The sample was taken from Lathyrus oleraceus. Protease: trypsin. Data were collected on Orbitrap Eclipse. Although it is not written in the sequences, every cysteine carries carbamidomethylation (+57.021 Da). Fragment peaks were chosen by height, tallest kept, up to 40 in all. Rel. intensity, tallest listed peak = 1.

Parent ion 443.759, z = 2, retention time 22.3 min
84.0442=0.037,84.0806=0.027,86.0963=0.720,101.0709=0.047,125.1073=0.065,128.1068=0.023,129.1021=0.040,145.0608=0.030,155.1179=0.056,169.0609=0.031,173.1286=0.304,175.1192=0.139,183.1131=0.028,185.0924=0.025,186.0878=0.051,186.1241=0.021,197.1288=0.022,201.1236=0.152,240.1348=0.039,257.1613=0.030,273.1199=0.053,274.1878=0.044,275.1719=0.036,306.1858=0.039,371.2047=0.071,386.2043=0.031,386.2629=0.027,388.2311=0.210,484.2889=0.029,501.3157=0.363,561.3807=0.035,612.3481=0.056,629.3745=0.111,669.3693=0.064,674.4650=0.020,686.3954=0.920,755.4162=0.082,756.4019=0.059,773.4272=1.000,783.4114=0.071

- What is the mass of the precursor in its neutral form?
  First m/z − 1.00728, then × 2: 885.503 Da.

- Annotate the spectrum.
  175.1192 y1 +R, 274.1878 y2 +V, 388.2311 y3 +N, 501.3157 y4 +I, 629.3745 y5 +Q, 686.3954 y6 +G, 773.4272 y7 +S, 201.1236 b2 +LS, 386.2043 b4 +GQ, 257.1613 y2-NH3, 371.2047 y3-NH3, 484.2889 y4-NH3, 612.3481 y5-NH3, 669.3693 y6-NH3, 755.4162 y7-H2O, 756.4019 y7-NH3, 183.1131 b2-H2O, 240.1348 b3-H2O, 173.1286 a2, 145.0608 int SG, 186.0878 int GQ, 273.1199 int SGQ, 84.0442 imm Q-NH3, 86.0963 imm L/I, 101.0709 imm Q

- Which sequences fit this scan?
  LSGQINVR [0.99]

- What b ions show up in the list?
  b2 and b4.

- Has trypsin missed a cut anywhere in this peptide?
  It has none.

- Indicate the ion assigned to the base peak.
  The ion at m/z 773.4272 is y7, corresponding to the last 7 residues (SGQINVR), charge 1+.

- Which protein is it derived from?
  Chloroplast protein import component Toc159 (Q9LKR1, Pisum sativum), residues 1426 to 1433 (shared; other genes: 6).